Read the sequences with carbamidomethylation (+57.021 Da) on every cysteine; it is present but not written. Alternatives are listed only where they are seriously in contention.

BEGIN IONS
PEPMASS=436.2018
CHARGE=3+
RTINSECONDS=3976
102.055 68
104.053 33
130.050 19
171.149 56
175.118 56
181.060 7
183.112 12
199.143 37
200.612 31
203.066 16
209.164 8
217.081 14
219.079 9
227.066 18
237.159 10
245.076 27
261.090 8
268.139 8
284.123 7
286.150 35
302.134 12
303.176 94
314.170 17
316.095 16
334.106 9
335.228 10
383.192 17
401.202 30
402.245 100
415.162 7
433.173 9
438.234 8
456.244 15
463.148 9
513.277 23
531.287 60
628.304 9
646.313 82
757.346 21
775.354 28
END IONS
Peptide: VVDSMEDEVQR
Estimated probability: 99%
Mods: none
Formula: C52H87N15O22S
Explained intensity: 87%
Cleavages seen: 9 of 10
Organism: Homo sapiens
Measured neutral mass: 1305.584 Da
Residues whose order the peaks leave open: none
Peak annotations: 175.12 y1; 303.18 y2; 402.25 y3; 531.29 y4; 646.31 y5; 775.35 y6; 199.14 b2; 314.17 b3; 401.20 b4; 286.15 y2-NH3; 513.28 y4-H2O; 628.30 y5-H2O; 757.35 y6-H2O; 383.19 b4-H2O; 171.15 a2; 203.07 internal DS; 217.08 internal ED-CO; 219.08 internal SM; 227.07 internal ED-H2O; 245.08 internal ED; 261.09 internal ME; 284.12 internal VDS-H2O; 302.13 internal VDS; 316.10 internal DSM-H2O; 334.11 internal DSM; 433.17 internal VDSM; 463.15 internal DSME; 102.06 imm E; 104.05 imm M

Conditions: Source organism: Homo sapiens. Recorded for this sample: material: colorectal tissue, microdissected cells (FFPE); clinical group: cancer. Peptides were produced with trypsin as the protease. Fragmented by HCD.